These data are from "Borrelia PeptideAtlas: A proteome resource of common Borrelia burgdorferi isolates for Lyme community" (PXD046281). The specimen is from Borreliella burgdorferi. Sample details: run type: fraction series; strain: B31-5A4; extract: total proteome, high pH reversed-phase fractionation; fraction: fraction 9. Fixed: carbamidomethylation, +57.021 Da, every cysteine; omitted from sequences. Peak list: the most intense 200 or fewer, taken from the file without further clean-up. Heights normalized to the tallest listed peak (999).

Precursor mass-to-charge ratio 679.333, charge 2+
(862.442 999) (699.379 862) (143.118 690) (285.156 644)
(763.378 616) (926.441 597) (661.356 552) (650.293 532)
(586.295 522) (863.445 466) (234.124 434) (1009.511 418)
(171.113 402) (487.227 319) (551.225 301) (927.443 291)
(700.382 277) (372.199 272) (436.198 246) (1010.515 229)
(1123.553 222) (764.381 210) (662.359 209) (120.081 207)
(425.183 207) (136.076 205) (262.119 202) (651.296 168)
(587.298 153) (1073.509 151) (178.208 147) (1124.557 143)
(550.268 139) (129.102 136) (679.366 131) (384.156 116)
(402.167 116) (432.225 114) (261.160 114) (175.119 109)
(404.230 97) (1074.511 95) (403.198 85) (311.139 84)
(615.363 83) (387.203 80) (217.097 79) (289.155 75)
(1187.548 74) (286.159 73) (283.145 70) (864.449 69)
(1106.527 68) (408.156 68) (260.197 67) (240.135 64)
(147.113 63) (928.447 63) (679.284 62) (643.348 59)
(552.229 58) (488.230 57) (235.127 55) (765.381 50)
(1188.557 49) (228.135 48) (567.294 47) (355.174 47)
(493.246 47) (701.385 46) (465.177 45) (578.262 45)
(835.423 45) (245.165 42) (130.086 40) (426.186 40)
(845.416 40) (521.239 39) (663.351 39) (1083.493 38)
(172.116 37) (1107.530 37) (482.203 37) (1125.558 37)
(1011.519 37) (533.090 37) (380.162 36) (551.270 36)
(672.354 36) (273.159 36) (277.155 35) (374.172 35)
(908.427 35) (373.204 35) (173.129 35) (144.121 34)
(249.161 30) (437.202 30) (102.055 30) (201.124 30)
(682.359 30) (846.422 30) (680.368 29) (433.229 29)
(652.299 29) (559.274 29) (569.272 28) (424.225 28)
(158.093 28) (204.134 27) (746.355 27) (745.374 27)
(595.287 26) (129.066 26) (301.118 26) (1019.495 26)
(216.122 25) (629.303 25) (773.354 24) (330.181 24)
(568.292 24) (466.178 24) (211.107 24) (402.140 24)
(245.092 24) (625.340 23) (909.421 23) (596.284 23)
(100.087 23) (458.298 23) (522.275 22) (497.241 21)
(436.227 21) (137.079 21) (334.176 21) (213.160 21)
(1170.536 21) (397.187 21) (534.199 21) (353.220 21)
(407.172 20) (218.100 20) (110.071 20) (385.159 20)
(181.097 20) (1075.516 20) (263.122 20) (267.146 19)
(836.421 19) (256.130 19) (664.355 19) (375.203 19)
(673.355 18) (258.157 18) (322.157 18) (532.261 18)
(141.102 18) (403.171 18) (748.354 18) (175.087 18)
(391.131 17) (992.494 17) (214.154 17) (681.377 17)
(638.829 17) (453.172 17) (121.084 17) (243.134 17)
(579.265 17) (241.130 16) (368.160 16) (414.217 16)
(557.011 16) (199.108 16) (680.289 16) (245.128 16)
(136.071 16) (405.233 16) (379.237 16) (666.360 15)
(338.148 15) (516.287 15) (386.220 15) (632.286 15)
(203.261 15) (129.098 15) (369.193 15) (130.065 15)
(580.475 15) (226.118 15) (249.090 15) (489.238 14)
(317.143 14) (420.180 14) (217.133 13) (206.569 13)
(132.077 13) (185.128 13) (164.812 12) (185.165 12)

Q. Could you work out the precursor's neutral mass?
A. Multiplying (m/z − 1.00728) by 2 gives a neutral mass of 1356.651 Da.

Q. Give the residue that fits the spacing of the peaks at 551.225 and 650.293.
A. Measured gap 99.068 versus residue mass 99.068: a match to valine (V).

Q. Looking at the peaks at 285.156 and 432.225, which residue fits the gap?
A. The distance between the peaks is 147.069, which fits the residue mass of phenylalanine (F), 147.068.

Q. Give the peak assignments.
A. 175.119 -> y1+; 322.157 -> y2+; 436.198 -> y3+; 551.225 -> y4+; 650.293 -> y5+; 763.378 -> y6+; 926.441 -> y7+; 1073.509 -> y8+; 1187.548 -> y9+; 171.113 -> b2+; 285.156 -> b3+; 432.225 -> b4+; 595.287 -> b5+; 158.093 -> y1-NH3+; 258.157 -> y2-CH4SO+; 372.199 -> y3-CH4SO+; 487.227 -> y4-CH4SO+; 534.199 -> y4-NH3+; 586.295 -> y5-CH4SO+; 632.286 -> y5-H2O+; 699.379 -> y6-CH4SO+; 745.374 -> y6-H2O+; 746.355 -> y6-NH3+; 862.442 -> y7-CH4SO+; 908.427 -> y7-H2O+; 1009.511 -> y8-CH4SO+; 1123.553 -> y9-CH4SO+; 1170.536 -> y9-NH3+; 267.146 -> b3-H2O+; 414.217 -> b4-H2O+; 578.262 -> b5-NH3+; 143.118 -> a2+; 404.230 -> a4+; 567.294 -> a5+; 375.203 -> internal INF; 424.225 -> internal FYL; 425.183 -> internal NFY; 120.081 -> immonium F; 136.076 -> immonium Y; 121.084 -> immonium F isotope; 137.079 -> immonium Y isotope; 144.121 -> a2+ isotope; 172.116 -> b2+ isotope; 286.159 -> b3+ isotope; 373.204 -> y3-CH4SO+ isotope; 405.233 -> a4+ isotope; 426.186 -> internal NFY isotope; 433.229 -> b4+ isotope; 437.202 -> y3+ isotope; 488.230 -> y4-CH4SO+ isotope; 489.238 -> y4-CH4SO+ 2nd isotope; 552.229 -> y4+ isotope; 568.292 -> a5+ isotope; 579.265 -> b5-NH3+ isotope; 587.298 -> y5-CH4SO+ isotope; 651.296 -> y5+ isotope; 652.299 -> y5+ 2nd isotope; 700.382 -> y6-CH4SO+ isotope; 701.385 -> y6-CH4SO+ 2nd isotope; 764.381 -> y6+ isotope; 765.381 -> y6+ 2nd isotope; 863.445 -> y7-CH4SO+ isotope; 864.449 -> y7-CH4SO+ 2nd isotope; 909.421 -> y7-H2O+ isotope; 927.443 -> y7+ isotope; 928.447 -> y7+ 2nd isotope; 1010.515 -> y8-CH4SO+ isotope; 1011.519 -> y8-CH4SO+ 2nd isotope; 1074.511 -> y8+ isotope; 1075.516 -> y8+ 2nd isotope; 1124.557 -> y9-CH4SO+ isotope; 1125.558 -> y9-CH4SO+ 2nd isotope; 1188.557 -> y9+ isotope

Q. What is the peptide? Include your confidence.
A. GINFYLVDNM(ox)R (prob. 0.99)

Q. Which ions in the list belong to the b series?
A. b2, b3, b4 and b5.

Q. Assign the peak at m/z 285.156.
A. Identity of m/z 285.156: b3+ - the first 3 residues (GIN), charge 1+.

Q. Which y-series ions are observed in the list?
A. y1, y2, y3, y4, y5, y6, y7, y8 and y9.